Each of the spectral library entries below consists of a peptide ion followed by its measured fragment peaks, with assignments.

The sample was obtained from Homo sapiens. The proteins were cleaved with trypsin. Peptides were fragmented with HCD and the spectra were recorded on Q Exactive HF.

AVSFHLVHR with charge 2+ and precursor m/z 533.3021
143.118; 999 [a2]
86.097; 579 [imm(L/I)]
175.119; 377 [y1]
895.422; 332
171.113; 306 [b2]
129.102; 300
110.072; 271 [imm(H)]
661.389; 202 [y5]
84.081; 197
524.333; 181 [y4]
331.198; 174 [y5^2+]
147.113; 169
448.250; 160 [y7^2+]
120.081; 148 [imm(F)]
896.447; 133
84.045; 114
411.246; 111 [y3]
665.366; 107
258.145; 103 [b3]
187.144; 98
780.394; 88
600.306; 84
102.055; 83
130.087; 81
136.076; 73
74.061; 68
240.134; 65 [b3-H2O]
509.271; 61
395.227; 59
312.178; 58 [y2]
215.139; 55
212.103; 55
201.124; 52
713.390; 52
808.454; 51 [y6]
743.381; 51
655.354; 49 [b6]
404.732; 47 [y6^2+]
781.416; 46
87.056; 46
Certainty: very high